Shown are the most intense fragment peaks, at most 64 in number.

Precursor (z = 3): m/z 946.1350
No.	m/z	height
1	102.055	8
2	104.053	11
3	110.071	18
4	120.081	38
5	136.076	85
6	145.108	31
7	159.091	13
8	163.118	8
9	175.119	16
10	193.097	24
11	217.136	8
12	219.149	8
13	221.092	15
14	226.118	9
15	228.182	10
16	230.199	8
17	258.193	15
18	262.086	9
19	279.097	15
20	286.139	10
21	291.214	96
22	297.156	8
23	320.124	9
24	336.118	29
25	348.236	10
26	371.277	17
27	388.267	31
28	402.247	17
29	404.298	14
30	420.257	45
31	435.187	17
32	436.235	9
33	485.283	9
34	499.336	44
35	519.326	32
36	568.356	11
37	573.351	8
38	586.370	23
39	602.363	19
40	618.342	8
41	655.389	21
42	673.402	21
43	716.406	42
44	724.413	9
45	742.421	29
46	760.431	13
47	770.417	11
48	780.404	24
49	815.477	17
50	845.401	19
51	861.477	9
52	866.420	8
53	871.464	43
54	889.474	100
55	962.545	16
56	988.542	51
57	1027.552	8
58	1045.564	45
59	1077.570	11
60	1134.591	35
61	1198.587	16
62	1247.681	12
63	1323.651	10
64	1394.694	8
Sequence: [+144.1021]-ILQSSSEVGYDAMLGDFVNM[+15.9949]VEK[+144.1021]
Probability: 0.99
Runners-up: none
Mods: an iTRAQ 4-plex tag on the N-terminus, oxidation on M20 and an iTRAQ 4-plex tag on K23 | Chemical formula: C118[13C]6H198N28[15N]2O41S2 | Monoisotopic mass: 2835.3914 Da | Precursor mass error: -2.9 ppm | Bonds covered: 16 of 22 | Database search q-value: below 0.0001 | Source protein: 60 kDa heat shock protein, mitochondrial (Hspd1, P63038) | Residues: 494-516 | Protein's organism: Mus musculus | Measured neutral mass: 2835.383 Da | Residues whose order the peaks leave open: Y10-D11, M13-L14, G15-V18, N19-M20
Peak annotations: 291.214 y1 | 420.257 y2 | 519.326 y3 | 780.404 y5 | 1198.587 y9 | 258.193 b1 | 371.277 b2 | 499.336 b3 | 586.370 b4 | 673.402 b5 | 760.431 b6 | 889.474 b7 | 988.542 b8 | 1045.564 b9 | 1323.651 b11 | 1394.694 b12 | 402.247 y2-H2O | 602.363 y4-CH4SO | 716.406 y5-CH4SO | 815.477 y6-CH4SO | 962.545 y7-CH4SO | 1077.570 y8-CH4SO | 1134.591 y9-CH4SO | 1247.681 y10-CH4SO | 568.356 b4-H2O | 655.389 b5-H2O | 742.421 b6-H2O | 871.464 b7-H2O | 1027.552 b9-H2O | 230.199 a1 | 861.477 a7 | 193.097 internal GY-CO | 221.092 internal GY | 262.086 internal NM[+15.9949] | 279.097 internal YD | 286.139 internal EVG | 320.124 internal GDF | 336.118 internal GYD | 435.187 internal VGYD | 102.055 imm E | 104.053 imm M | 120.081 imm F | 136.076 imm Y | 145.108 whole tag

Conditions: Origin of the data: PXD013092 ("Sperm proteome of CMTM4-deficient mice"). The sample was sourced from Mus musculus. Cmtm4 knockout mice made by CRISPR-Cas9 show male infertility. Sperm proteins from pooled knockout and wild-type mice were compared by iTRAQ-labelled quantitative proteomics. Experimental condition: material: sperm; itraq mix: Cmtm4 knockout and wild type. Digestion of the proteins employed trypsin. Tandem mass spectra were obtained on Q Exactive.